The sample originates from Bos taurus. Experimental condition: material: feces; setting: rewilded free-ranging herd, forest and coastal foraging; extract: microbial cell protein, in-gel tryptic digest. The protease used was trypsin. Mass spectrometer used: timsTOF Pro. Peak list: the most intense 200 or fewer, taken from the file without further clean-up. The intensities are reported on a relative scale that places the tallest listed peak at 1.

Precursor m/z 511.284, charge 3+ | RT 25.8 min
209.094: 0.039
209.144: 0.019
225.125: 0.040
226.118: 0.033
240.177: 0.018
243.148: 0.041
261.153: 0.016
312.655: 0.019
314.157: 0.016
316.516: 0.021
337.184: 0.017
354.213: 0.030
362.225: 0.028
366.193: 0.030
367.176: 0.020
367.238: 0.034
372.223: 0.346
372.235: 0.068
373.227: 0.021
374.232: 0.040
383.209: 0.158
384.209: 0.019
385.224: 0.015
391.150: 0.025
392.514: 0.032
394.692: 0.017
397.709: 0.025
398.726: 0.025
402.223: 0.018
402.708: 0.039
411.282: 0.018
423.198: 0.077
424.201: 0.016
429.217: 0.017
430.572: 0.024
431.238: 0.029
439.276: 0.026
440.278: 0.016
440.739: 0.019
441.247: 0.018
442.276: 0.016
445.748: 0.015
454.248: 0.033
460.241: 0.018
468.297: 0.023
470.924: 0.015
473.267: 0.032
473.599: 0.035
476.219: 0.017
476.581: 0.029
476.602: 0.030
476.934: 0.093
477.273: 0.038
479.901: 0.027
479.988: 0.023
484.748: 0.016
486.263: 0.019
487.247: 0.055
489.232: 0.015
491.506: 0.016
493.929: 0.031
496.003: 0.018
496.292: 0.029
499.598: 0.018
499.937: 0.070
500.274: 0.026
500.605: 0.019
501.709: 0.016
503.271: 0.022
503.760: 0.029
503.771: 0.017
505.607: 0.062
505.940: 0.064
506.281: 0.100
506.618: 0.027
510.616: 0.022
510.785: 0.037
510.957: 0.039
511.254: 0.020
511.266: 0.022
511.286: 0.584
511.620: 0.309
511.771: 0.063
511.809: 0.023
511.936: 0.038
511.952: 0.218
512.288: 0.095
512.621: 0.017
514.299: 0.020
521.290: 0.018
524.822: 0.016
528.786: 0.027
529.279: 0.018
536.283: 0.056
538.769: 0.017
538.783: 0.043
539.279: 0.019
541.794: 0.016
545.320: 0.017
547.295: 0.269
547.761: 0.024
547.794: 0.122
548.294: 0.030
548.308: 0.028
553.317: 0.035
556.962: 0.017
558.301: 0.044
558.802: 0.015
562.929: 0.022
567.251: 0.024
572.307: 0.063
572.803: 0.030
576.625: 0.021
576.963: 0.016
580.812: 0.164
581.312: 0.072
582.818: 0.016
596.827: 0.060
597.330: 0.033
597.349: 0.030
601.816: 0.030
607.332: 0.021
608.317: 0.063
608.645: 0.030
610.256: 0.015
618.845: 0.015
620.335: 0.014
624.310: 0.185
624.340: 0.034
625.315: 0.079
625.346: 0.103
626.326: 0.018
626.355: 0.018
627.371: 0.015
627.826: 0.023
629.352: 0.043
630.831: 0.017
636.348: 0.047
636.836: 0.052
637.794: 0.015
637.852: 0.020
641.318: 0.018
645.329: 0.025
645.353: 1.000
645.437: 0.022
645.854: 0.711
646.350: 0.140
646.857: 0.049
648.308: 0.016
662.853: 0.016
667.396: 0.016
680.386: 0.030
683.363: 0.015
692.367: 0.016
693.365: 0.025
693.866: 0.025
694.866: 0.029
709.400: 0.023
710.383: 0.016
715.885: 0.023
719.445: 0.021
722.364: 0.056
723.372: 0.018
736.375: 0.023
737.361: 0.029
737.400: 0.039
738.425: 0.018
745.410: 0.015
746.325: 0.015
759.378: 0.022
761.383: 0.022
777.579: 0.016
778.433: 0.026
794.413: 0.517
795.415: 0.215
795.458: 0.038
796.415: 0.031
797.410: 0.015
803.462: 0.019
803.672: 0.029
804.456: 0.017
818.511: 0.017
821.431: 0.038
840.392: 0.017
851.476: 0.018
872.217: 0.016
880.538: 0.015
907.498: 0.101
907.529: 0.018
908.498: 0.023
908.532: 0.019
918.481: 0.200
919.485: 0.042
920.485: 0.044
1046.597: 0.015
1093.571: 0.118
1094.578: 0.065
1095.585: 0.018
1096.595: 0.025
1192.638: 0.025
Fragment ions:
| m/z | ion |
|---|---|
| 645.353 | y(11)++ |
| 645.854 | y(11)++ isotope |
| 511.286 | p+++ |
| 794.413 | y(7)+ |
| 372.223 | y(3)+ |
| 511.620 | p+++ isotope |
| 547.295 | y(9)++ |
| 795.415 | y(7)+ isotope |
| 624.310 | y(5)+ |
| 580.812 | b(10)++ |
| 383.209 | int(PVW) |
| 646.350 | y(11)++ 2nd isotope |
| 547.794 | y(9)++ isotope |
| 1093.571 | y(9)+ |
| 625.346 | b(5)+ |
| 907.498 | y(8)+ |
| 625.315 | y(5)+ isotope |
| 423.198 | int(GLHD) |
| 581.312 | b(10)++ isotope |
| 1094.578 | y(9)+ isotope |
| 505.940 | p-NH3+++ isotope |
| 572.307 | b(10)-NH3++ |
| 608.317 | b(5)-NH3+ |
| 505.607 | p-NH3+++ |
| 596.827 | y(10)++ |
| 487.247 | y(4)+ |
| 636.836 | y(11)-NH3++ |
| 646.857 | y(11)++ 3rd isotope |
| 636.348 | y(11)-H2O++ |
| 629.352 | b(11)++ |
| 538.783 | y(9)-NH3++ |
| 243.148 | b(2)+ |
| 737.400 | y(6)+ |
| 795.458 | b(7)+ |
| 473.599 | y(12)+++ isotope |
| 226.118 | b(2)-NH3+ |
| 454.248 | y(8)++ |
| 597.330 | y(10)++ isotope |
| 473.267 | y(12)+++ |
| 796.415 | y(7)+ 2nd isotope |
| 354.213 | y(3)-H2O+ |
| 548.294 | y(9)++ 2nd isotope |
| 572.803 | b(10)-NH3++ isotope |
| 597.349 | a(5)+ |
| 496.292 | int(PVWI) |
| 778.433 | b(7)-NH3+ |
| 397.709 | y(7)++ |
| 693.365 | b(12)++ |
| 693.866 | b(12)++ isotope |
| 1192.638 | y(10)+ |
| 430.572 | y(11)+++ |
| 908.498 | y(8)+ isotope |
| 709.400 | y(12)++ |
| 373.227 | y(3)+ isotope |
| 607.332 | b(5)-H2O+ |
| 514.299 | b(9)-H2O++ |
| 908.532 | b(8)+ |
| 312.655 | y(5)++ |
| 384.209 | int(PVW) isotope |
| 626.355 | b(5)+ isotope |
| 738.425 | b(6)+ |
| 1095.585 | y(9)+ 2nd isotope |
| 424.201 | int(GLHD) isotope |
| 880.538 | a(8)+ |
| 620.335 | b(11)-H2O++ |
Rank 1: NKPVWIGLHDPQK
ID confidence: 99%
Modifications: none
Molecular formula: C71H110N20O18
Monoisotopic mass: 1530.8307 Da
Bonds covered: 12 of 12
Taxon: Bos taurus
Neutral mass: 1530.830 Da
Order taken from the database: none